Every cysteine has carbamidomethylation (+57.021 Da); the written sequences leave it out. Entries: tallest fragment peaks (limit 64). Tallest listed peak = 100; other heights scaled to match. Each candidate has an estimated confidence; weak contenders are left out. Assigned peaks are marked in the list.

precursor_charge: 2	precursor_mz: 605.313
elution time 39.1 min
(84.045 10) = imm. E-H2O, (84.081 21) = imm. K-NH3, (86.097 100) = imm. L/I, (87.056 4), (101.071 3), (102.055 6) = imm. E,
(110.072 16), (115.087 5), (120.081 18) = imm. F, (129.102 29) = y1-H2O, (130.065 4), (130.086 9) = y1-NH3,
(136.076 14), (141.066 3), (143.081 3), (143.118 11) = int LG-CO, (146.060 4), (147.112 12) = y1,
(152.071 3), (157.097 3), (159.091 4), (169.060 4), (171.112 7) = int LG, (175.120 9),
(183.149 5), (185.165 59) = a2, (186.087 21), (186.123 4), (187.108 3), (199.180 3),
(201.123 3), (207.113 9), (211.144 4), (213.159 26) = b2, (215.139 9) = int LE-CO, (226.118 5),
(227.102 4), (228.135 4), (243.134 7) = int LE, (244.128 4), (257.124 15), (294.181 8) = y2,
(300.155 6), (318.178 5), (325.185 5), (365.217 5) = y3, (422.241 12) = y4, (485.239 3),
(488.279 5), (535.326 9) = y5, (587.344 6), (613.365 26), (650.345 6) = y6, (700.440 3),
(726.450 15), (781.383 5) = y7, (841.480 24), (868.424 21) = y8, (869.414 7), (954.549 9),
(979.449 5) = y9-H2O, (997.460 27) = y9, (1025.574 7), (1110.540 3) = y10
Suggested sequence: VLESMDLGAFK
Probability: 0.99
Chemical formula: C54H88N12O17S | Monoisotopic mass: 1208.6111 Da | Intensity explained: 60% | Taxon: Pseudoramibacter alactolyticus | Measured neutral mass: 1208.611 Da | Residues whose order the peaks leave open: none
Likely co-fragmented peptide: ANALDIPLVER (2+, m/z 605.84): y1 175.120, b2 186.087, b3 257.124, y5 613.365, y6 726.450, y7 841.480

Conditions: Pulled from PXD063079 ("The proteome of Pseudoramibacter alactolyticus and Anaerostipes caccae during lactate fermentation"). The study covers Anaerostipes caccae and Pseudoramibacter alactolyticus. Recorded for this sample: material: cells; time: mid-exponential phase. The protease used was trypsin. These are HCD spectra acquired on Q Exactive.